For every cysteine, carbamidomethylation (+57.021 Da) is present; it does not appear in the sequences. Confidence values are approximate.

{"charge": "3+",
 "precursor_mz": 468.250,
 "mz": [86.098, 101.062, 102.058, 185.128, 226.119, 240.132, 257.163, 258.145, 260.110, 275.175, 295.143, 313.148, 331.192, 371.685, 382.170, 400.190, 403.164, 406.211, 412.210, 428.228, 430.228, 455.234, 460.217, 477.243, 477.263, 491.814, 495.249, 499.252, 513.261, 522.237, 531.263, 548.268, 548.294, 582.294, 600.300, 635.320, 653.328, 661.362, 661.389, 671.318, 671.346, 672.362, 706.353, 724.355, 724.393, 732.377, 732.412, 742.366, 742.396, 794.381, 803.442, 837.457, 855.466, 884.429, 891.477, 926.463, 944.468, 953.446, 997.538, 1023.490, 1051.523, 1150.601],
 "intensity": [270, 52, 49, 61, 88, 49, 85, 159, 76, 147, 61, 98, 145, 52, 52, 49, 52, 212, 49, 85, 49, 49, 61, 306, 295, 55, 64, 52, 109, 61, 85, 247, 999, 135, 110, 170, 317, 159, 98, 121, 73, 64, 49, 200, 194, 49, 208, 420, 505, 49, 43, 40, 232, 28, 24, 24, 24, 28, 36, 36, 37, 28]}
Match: SPQSLSAAIAAMQK 98%
Modified residues: none; Formula: C59H103N17O20S; Monoisotopic mass: 1401.7286 Da; Cleavages seen: 10 of 13; Protein: Matrix metalloproteinase-14 (MMP14, P50281); Protein positions: 57-70; Organism: Homo sapiens; Observed mass: 1401.728 Da; Stretches of unproven order: S1-Q3, Q13-K14
Ions assigned: 86.10 is immonium L/I; 185.13 is int AI; 226.12 is int PQ; 257.16 is y2-18; 258.15 is y2-17; 260.11 is int MQ; 275.18 is y2; 295.14 is b3-18; 313.15 is b3; 331.19 is y6^2; 382.17 is b4-18; 400.19 is b4; 406.21 is y3; 460.22 is y4-17; 477.24 is y4; 495.25 is b5-18; 513.26 is b5; 531.26 is y5-17; 548.29 is y5; 582.29 is b6-18; 600.30 is b6; 653.33 is b7-18; 661.36 is y6; 671.35 is b7; 724.36 is b8-18; 732.41 is y7; 742.37 is b8; 803.44 is y8; 837.46 is b9-18; 855.47 is b9; 997.54 is b11

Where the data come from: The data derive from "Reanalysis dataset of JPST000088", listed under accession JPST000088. Species sampled: Homo sapiens. Protein cleavage by trypsin. MS used: TripleTOF 5600.